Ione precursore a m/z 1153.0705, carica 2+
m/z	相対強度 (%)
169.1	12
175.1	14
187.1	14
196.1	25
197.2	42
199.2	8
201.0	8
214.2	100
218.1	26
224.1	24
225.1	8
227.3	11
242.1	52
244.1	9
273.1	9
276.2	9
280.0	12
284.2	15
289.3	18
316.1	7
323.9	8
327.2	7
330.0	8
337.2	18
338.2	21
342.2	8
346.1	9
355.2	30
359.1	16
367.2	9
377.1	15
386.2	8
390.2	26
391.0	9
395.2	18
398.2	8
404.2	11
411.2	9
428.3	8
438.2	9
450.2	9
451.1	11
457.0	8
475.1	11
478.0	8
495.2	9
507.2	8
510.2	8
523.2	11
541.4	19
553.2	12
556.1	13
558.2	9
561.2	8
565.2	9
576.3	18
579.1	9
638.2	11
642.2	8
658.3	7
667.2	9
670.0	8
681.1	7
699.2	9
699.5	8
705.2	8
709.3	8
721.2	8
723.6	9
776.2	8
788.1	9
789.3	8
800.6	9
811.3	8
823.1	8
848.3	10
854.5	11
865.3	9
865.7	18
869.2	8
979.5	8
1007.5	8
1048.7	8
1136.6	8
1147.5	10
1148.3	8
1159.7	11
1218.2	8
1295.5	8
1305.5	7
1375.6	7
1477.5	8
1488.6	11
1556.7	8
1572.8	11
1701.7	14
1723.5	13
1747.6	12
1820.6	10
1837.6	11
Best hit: QILLDTYYGRDYVEGETAAK
Reliability: 99%
Modifications: none; Precursor error: -0.4 ppm; Share of listed intensity explained: 31%; Cleavages seen: 10 of 19; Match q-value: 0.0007; Protein match: Bifunctional aldehyde-alcohol dehydrogenase AdhE (adhE, P0A9Q8); Location: 856-875; Precursor neutral mass: 2304.126 Da
Annotation: 214.2 -> a_2; 242.1 -> b_2; 355.2 -> b_3; 218.1 -> y_2; 390.2 -> y_4; 224.1 -> b_2-H2O; 338.2 -> b_3-NH3; 576.3 -> y_6; 289.3 -> y_3; 337.2 -> b_3-H2O; 1572.8 -> a_13; 391.0 -> y_4 iso1; 811.3 -> y_14^2; 670.0 -> b_11^2; 705.2 -> y_7; 1295.5 -> y_12; 327.2 -> a_3

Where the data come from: organism=Escherichia coli. Sample details: material: cells. Digestion of the proteins employed trypsin. The data come from Orbitrap Fusion Lumos. Low-resolution MS/MS; allow 0.5 m/z on fragment masses.